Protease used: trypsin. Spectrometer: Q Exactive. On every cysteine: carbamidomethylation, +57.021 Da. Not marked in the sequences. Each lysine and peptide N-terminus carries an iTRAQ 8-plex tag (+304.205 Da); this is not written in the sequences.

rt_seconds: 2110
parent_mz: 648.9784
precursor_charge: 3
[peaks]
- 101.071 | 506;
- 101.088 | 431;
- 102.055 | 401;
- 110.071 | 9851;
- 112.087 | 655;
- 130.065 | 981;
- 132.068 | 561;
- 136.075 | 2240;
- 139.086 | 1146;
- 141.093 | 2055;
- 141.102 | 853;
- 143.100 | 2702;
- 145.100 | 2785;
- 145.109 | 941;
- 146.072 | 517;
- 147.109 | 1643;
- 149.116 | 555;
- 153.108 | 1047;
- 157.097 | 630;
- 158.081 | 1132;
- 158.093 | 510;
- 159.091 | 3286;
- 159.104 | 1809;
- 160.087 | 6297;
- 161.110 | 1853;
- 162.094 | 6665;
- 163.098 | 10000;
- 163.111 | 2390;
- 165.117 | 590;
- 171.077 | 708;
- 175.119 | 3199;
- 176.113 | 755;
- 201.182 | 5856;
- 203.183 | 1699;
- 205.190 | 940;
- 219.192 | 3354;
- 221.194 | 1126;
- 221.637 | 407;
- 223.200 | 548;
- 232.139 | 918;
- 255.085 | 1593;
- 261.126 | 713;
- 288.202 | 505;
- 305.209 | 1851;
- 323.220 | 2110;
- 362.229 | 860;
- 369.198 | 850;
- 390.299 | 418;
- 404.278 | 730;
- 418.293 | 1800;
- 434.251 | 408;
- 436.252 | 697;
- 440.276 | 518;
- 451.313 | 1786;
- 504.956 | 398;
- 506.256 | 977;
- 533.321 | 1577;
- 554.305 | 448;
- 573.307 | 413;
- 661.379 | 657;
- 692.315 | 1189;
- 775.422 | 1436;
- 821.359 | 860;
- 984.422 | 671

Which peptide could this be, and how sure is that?
IDQNWYEGEHHGR 0.99

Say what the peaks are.
  101.071 Q immonium
  102.055 E immonium
  110.071 H immonium
  112.087 R-NH3 immonium
  136.075 Y immonium
  158.093 y1-NH3
  159.091 W immonium
  175.119 y1
  232.139 y2
  305.209 whole tag
  369.198 y3
  390.299 a1
  418.293 b1
  506.256 y4
  533.321 b2
  661.379 b3
  692.315 y6
  775.422 b4
  821.359 y7
  984.422 y8

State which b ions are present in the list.
b1, b2, b3 and b4.

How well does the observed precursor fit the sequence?
The expected m/z is 648.9800, making the error -2.4 ppm.

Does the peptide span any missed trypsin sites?
There are none.